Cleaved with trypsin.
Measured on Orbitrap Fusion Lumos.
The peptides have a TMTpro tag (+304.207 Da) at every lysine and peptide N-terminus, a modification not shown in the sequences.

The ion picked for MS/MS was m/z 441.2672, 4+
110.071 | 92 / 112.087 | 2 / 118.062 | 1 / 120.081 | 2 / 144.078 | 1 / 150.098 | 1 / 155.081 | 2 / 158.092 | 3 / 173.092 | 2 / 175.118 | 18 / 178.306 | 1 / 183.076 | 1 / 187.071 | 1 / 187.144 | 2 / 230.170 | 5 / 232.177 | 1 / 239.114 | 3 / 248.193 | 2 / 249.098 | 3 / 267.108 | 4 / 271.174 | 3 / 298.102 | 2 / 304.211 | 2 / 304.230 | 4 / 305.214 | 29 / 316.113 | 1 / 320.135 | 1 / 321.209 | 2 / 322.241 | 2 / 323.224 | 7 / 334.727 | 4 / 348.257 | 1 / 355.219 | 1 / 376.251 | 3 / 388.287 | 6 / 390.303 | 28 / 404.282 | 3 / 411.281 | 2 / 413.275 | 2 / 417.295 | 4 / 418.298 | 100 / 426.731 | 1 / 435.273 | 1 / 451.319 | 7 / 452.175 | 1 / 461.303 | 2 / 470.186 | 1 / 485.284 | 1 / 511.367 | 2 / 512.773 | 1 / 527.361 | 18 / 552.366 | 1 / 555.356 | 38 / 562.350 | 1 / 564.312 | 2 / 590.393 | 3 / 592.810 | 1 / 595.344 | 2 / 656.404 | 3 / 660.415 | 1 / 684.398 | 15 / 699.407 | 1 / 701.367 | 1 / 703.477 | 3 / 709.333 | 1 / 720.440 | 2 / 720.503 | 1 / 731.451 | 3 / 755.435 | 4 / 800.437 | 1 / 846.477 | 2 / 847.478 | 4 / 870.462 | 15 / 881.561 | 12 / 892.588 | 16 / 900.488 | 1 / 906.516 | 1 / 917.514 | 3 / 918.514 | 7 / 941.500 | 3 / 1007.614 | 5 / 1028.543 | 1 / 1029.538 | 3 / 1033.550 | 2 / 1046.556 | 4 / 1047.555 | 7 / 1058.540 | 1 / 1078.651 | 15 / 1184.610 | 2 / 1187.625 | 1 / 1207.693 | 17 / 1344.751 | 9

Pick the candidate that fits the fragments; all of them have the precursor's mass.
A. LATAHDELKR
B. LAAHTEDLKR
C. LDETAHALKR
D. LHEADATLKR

Answer: D (LHEADATLKR). Counting the matched b and y ions gives 6 for A, 5 for B, 5 for C and 15 for D.

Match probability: 0.99
Interpreted peaks: immonium H at 110.071 | immonium R-NH3 at 112.087 | int(AT-H2O) at 155.081 | y1-NH3 at 158.092 | int(AT) at 173.092 | y1 at 175.118 | int(AD) at 187.071 | int(HE-CO) at 239.114 | int(HE-H2O) at 249.098 | int(HE) at 267.108 | int(EAD-H2O) at 298.102 | y2 2+ at 304.211 | tag ion at 305.214 | int(EAD) at 316.113 | a1 at 390.303 | y4 2+ at 411.281 | b1 at 418.298 | b5-H2O 2+ at 426.731 | b7-H2O 2+ at 512.773 | a2 at 527.361 | b2 at 555.356 | y2-NH3 at 590.393 | y8-H2O 2+ at 595.344 | a3 at 656.404 | b3 at 684.398 | y3-NH3 at 703.477 | y3 at 720.503 | b4 at 755.435 | b5 at 870.462 | y5 at 892.588 | b6 at 941.500 | y6 at 1007.614 | y7 at 1078.651 | y8 at 1207.693 | y9 at 1344.751